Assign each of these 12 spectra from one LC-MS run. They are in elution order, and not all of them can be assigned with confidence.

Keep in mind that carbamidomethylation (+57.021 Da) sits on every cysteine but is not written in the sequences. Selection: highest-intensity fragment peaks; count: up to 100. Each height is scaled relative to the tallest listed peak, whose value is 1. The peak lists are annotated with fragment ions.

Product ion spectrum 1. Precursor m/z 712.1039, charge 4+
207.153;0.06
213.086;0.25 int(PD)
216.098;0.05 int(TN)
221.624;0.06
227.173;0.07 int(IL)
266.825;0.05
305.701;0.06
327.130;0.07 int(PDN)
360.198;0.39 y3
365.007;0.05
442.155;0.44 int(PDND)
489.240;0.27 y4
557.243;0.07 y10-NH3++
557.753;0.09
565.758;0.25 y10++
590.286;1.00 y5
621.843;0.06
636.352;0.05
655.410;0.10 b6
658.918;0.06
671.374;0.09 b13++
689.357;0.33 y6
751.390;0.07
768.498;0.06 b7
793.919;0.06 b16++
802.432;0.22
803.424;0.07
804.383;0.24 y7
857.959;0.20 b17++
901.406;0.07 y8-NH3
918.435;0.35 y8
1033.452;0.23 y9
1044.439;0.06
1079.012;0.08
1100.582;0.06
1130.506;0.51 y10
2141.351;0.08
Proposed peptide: KKEGVILTNESAASTGQPDNDVTEGQR with an M+1 precursor
Estimated confidence: 0.90
Also possible: none found
Backbone bonds with an ion: 12 of 26
Neutral mass: 2844.386 Da (M+1 peak)

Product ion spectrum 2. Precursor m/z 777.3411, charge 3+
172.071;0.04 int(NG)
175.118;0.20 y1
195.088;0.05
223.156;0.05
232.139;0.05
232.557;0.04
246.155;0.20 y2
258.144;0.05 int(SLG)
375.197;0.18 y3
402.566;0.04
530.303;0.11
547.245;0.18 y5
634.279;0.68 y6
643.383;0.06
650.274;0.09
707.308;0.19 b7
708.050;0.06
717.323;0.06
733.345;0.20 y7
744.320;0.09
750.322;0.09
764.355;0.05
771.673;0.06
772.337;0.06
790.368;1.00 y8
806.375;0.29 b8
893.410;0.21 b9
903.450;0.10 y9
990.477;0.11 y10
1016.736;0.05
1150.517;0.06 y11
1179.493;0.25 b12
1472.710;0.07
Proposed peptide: ARYDSGGVSNGDCSLGVSGDEAR with an M+1 precursor
Estimated confidence: 0.90
Also possible: none found
Backbone bonds with an ion: 13 of 22
Neutral mass: 2329.001 Da (M+1 peak)

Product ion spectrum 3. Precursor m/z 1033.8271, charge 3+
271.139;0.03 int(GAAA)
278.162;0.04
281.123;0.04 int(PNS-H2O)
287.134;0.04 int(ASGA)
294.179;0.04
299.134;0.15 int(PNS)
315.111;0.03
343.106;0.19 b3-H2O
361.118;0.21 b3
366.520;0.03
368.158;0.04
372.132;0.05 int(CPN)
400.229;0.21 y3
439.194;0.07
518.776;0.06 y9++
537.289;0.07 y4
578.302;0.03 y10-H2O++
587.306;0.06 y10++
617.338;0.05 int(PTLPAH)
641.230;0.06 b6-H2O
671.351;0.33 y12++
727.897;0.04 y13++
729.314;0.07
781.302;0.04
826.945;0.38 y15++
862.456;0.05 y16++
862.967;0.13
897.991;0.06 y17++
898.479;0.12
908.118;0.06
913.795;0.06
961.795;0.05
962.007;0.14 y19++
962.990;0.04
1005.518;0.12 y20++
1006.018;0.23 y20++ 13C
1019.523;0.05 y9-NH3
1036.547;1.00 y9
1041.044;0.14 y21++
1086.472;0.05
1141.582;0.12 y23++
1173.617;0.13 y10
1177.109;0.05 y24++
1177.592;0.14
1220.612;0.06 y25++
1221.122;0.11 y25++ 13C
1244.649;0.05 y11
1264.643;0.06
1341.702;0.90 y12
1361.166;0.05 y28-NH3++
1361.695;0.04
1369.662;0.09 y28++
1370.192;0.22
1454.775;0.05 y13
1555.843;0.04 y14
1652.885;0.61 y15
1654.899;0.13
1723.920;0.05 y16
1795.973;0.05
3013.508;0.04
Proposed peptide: EACPNSSASNASGAAAPTLPAHPSTLTHPQR with an M+1 precursor
Estimated confidence: 0.90
Also possible: none found
Backbone bonds with an ion: 18 of 30
Neutral mass: 3098.459 Da (M+1 peak)

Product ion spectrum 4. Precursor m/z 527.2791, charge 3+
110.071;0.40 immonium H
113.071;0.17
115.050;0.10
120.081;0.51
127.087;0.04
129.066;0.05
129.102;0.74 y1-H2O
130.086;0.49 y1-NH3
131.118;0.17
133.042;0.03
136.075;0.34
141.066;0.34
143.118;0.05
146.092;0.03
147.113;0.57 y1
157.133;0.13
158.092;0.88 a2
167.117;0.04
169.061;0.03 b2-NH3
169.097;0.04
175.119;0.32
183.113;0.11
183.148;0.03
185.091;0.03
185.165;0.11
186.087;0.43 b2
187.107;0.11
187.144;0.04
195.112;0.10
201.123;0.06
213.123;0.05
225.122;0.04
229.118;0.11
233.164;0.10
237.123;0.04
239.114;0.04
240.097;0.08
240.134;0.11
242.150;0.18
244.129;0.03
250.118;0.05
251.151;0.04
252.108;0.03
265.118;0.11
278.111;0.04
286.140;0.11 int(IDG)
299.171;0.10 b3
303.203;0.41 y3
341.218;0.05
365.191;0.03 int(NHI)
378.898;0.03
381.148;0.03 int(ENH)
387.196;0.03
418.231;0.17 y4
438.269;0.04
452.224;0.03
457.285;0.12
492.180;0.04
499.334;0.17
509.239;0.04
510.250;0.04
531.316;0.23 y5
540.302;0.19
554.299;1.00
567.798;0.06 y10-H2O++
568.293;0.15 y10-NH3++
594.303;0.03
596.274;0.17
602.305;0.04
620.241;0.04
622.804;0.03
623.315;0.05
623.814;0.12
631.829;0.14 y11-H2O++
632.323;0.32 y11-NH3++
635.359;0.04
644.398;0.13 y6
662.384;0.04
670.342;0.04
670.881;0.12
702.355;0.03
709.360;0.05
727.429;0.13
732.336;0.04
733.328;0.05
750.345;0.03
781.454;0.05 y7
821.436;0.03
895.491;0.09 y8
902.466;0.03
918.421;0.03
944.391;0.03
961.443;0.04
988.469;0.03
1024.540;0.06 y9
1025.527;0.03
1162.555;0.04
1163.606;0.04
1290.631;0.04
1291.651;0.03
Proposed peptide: NALQQENHIIDGVK with an M+1 precursor
Estimated confidence: 0.90
Also possible: none found
Backbone bonds with an ion: 10 of 13
Neutral mass: 1578.815 Da (M+1 peak)

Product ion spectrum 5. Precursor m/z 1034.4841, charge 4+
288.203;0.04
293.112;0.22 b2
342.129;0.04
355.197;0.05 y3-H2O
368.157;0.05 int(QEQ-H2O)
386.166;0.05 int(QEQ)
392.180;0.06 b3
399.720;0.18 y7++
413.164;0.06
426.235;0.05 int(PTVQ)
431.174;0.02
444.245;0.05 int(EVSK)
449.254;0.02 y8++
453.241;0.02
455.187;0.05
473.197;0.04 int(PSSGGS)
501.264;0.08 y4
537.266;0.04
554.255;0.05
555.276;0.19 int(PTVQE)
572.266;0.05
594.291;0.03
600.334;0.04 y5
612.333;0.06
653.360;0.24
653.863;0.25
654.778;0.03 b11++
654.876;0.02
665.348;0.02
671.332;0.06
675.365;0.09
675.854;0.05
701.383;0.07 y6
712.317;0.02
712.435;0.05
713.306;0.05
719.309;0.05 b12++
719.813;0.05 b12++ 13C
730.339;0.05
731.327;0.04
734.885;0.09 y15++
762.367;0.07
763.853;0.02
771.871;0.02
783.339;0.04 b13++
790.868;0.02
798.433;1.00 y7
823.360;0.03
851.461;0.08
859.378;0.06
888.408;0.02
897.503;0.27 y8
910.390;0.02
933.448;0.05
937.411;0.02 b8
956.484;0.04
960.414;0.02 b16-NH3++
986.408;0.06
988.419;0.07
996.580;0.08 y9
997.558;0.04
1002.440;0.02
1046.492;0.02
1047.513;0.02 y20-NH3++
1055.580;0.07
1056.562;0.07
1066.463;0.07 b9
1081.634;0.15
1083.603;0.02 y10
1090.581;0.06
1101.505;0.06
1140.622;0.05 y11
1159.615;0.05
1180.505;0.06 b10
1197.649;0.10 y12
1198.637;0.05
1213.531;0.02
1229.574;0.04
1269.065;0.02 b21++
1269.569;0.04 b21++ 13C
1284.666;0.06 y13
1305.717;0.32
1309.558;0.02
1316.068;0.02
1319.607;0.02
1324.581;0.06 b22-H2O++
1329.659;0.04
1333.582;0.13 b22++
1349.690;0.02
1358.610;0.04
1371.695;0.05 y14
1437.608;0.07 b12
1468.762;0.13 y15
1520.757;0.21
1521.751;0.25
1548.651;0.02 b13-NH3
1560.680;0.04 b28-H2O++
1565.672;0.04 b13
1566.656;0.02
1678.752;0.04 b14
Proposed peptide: YEVSKSENENQEQIEESKEQQEPSSGGSVVPTVQEPK with an M+1 precursor
Estimated confidence: 0.90
Also possible: none found
Backbone bonds with an ion: 22 of 36
Neutral mass: 4133.907 Da (M+1 peak)

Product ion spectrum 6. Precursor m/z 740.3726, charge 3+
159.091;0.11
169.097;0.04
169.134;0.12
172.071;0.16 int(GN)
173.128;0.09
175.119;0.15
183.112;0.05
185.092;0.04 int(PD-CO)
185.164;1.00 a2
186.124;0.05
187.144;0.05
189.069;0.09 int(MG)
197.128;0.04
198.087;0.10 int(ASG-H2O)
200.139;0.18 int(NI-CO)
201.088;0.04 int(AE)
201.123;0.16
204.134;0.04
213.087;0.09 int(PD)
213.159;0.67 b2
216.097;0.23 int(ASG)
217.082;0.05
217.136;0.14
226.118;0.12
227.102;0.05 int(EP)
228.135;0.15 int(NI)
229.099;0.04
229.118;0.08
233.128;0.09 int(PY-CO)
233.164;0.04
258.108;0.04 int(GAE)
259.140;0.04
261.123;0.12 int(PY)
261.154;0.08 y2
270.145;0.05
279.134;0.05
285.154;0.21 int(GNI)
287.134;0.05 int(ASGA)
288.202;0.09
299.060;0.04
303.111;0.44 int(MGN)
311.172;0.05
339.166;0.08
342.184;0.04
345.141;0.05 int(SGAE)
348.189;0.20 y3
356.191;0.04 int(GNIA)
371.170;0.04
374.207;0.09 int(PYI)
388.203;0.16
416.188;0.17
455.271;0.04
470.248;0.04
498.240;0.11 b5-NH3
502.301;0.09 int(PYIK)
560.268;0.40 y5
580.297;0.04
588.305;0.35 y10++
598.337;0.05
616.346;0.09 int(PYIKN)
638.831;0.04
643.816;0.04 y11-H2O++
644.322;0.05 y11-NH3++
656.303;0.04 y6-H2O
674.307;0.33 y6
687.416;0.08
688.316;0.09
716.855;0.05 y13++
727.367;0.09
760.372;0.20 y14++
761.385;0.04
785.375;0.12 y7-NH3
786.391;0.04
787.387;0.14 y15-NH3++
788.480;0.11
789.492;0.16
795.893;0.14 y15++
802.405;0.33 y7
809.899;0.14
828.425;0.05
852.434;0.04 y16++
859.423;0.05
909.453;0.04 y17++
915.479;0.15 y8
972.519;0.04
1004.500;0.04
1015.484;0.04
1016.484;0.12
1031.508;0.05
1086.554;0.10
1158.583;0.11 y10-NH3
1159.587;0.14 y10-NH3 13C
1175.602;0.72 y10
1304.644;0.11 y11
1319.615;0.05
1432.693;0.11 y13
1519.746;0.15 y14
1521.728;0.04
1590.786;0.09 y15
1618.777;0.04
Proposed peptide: VLMGNIASGAEPYIKNPDSNK with an M+1 precursor
Estimated confidence: 0.70
Also possible: VLMGN[Deamidated]IASGAEPYIKNPDSNK, 0.20
Neutral mass: 2218.096 Da (M+1 peak)

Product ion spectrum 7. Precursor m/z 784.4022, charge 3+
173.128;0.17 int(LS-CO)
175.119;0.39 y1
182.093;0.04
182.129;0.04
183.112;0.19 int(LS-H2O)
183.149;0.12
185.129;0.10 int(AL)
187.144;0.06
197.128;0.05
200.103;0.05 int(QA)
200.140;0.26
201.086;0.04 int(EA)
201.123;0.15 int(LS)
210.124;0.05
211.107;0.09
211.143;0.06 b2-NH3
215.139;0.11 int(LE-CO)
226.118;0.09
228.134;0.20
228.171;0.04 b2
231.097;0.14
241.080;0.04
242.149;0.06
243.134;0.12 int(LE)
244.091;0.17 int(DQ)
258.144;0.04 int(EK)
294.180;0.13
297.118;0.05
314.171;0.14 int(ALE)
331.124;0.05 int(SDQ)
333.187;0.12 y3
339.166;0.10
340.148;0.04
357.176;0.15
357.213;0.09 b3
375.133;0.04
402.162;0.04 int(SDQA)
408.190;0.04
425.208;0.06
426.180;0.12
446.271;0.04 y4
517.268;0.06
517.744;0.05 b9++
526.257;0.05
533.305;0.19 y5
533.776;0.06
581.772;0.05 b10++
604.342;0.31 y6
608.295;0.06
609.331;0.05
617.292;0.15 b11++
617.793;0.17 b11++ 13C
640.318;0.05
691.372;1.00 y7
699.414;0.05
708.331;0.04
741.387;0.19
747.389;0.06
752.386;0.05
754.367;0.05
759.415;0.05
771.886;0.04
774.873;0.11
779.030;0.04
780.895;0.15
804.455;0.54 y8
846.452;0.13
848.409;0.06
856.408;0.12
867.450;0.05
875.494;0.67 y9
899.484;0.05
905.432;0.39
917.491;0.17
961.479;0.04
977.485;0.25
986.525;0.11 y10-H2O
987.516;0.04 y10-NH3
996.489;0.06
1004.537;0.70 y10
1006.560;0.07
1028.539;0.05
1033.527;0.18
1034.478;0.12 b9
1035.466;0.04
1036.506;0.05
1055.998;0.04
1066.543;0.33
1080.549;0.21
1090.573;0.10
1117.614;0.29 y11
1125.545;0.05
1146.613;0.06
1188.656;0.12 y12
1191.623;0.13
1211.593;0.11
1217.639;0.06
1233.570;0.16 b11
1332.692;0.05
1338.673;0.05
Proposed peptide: KVEKDTMSDQALEALSASLGTR with an M+1 precursor
Estimated confidence: 0.90
Also possible: none found
Backbone bonds with an ion: 14 of 21
Neutral mass: 2350.185 Da (M+1 peak)

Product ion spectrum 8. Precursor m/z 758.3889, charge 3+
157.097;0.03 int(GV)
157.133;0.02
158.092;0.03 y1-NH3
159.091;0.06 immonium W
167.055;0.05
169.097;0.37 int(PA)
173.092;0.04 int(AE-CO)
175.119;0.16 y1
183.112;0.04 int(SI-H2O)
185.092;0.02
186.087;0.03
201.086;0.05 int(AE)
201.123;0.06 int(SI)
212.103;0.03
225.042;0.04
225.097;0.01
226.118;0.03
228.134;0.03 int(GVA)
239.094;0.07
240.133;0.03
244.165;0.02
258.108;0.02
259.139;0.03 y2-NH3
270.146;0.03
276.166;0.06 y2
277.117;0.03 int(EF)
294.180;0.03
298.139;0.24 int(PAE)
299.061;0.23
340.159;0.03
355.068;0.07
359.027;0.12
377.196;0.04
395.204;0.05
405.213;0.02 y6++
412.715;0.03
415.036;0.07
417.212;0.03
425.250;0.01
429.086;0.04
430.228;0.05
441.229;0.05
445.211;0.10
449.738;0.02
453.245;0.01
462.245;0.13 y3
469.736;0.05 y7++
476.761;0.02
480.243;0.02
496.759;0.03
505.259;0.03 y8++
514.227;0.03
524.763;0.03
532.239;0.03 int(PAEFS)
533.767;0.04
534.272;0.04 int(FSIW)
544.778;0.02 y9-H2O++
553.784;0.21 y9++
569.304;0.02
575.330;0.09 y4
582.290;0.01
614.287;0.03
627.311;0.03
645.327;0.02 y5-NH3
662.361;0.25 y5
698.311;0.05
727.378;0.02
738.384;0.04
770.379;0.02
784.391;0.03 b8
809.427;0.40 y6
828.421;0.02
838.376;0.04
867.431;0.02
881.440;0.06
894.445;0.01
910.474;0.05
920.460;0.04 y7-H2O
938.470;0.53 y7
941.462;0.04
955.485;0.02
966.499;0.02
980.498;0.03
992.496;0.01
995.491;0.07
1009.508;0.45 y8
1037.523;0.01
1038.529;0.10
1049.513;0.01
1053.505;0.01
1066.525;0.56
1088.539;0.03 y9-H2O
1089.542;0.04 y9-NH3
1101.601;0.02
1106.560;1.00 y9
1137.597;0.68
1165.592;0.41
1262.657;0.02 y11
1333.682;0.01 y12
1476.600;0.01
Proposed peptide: [Acetyl]-AGGTGLERGVAGVPAEFSIWTR
Estimated confidence: 0.99
Also possible: none found
Backbone bonds with an ion: 12 of 21
Neutral mass: 2272.145 Da

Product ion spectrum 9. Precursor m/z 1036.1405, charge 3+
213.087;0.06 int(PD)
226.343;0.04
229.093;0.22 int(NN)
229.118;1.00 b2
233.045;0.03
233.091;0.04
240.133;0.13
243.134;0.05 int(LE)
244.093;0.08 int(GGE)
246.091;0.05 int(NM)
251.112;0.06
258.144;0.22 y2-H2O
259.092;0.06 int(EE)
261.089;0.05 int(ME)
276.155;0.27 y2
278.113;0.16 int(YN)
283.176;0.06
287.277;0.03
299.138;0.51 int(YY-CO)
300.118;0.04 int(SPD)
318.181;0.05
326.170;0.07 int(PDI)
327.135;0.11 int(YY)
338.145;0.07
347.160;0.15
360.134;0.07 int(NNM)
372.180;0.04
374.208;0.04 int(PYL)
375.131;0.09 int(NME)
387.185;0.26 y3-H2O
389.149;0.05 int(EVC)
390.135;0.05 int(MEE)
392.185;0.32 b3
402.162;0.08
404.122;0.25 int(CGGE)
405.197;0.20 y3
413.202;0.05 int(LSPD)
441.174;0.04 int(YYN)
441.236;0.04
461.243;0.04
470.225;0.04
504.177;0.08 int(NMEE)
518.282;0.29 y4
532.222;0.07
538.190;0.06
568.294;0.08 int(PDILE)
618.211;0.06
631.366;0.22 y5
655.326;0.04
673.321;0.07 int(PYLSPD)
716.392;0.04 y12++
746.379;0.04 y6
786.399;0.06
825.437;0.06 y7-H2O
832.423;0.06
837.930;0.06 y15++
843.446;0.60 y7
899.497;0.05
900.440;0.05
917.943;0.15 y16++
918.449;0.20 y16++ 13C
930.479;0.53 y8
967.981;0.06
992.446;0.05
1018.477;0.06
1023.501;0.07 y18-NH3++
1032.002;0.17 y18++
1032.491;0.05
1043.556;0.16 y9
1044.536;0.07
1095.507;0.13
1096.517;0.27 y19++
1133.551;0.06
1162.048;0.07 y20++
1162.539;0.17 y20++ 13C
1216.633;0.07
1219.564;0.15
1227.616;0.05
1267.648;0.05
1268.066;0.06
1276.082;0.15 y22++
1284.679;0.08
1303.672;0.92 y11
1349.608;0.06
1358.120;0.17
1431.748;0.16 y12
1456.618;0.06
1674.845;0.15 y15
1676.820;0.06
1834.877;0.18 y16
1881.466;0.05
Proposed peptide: DIYYNNMEEVCGGEKPYLSPDILEEK with an M+1 precursor
Estimated confidence: 0.85
Also possible: none found
Backbone bonds with an ion: 18 of 25
Neutral mass: 3105.400 Da (M+1 peak)

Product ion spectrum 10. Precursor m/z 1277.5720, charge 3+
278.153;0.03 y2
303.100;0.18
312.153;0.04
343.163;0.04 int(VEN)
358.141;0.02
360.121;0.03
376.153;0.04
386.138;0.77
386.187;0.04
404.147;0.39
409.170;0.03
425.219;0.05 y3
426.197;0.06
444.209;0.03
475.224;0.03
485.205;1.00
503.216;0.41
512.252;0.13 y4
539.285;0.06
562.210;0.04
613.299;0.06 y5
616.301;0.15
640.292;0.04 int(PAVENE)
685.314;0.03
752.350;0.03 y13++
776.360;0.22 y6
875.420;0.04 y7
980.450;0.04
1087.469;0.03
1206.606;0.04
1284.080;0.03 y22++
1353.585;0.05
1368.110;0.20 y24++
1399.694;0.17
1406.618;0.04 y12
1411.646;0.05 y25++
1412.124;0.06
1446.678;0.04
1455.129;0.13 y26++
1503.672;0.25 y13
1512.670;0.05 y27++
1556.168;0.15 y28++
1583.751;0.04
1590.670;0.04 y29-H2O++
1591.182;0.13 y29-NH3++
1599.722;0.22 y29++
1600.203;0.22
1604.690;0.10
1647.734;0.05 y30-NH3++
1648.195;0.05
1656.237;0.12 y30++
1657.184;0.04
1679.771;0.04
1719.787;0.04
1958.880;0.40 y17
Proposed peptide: [Carbamyl]-M[Oxidation]ETVISSDSSPAVENEHPQETPESNNSVYTSFMK
Estimated confidence: 0.90
Also possible: none found
Backbone bonds with an ion: 17 of 33
Neutral mass: 3829.694 Da

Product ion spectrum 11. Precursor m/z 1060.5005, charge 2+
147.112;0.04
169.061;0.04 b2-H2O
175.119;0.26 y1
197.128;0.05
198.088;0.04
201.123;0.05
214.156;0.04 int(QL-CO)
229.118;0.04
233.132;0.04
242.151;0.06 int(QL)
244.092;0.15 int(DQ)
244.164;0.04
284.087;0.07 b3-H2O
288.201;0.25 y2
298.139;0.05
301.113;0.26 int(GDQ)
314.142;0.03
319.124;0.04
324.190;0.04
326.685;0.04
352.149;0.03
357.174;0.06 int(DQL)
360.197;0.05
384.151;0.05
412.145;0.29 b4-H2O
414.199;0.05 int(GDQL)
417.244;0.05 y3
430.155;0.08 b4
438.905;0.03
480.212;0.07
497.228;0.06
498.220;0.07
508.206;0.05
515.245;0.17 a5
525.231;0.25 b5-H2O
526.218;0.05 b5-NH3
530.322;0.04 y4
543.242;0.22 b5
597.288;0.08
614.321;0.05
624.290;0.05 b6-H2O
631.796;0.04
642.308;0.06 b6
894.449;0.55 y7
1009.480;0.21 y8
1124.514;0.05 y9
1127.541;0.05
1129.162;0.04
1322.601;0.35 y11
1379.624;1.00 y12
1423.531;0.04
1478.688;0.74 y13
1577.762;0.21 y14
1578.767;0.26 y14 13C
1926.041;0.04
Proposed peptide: EGDQLVVGPTDDGCFLELR
Estimated confidence: 0.99
Also possible: none found
Backbone bonds with an ion: 12 of 18
Neutral mass: 2118.986 Da

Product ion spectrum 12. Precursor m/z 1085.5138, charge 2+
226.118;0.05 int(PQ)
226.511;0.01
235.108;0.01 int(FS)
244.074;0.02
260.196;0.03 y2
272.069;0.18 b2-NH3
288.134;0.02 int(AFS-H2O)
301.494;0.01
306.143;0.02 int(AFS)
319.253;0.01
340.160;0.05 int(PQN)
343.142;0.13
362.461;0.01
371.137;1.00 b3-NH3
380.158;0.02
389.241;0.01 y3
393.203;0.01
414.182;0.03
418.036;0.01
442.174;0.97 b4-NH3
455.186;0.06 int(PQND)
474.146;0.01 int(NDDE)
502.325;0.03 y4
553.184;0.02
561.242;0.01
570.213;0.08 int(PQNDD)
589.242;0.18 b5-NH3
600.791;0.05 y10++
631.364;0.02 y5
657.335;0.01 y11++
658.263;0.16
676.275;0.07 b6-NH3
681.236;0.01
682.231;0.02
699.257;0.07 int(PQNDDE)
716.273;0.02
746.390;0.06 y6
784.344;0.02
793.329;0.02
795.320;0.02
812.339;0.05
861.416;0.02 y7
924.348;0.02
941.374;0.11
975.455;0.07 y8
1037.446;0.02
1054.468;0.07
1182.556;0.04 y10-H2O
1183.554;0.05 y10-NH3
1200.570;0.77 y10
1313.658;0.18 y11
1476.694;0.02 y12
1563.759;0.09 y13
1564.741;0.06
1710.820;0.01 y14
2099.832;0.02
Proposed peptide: CQVAFSYLPQNDDELELK with an M+1 precursor
Estimated confidence: 0.90
Also possible: none found
Backbone bonds with an ion: 12 of 17
Neutral mass: 2169.013 Da (M+1 peak)

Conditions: Sample: Homo sapiens. Leukocyte subsets isolated from blood by positive magnetic enrichment of CD14, CD4, CD8, CD19 and CD56; quantitative proteome analysis by LC-MS/MS on a Q Exactive. Sample details: clinical group: rheumatoid arthritis; material: CD4+ T cells; treatment: tocilizumab; time: 4 months; method: LC-MS/MS Q Exactive. For digestion, trypsin was used. Dissociation method: HCD.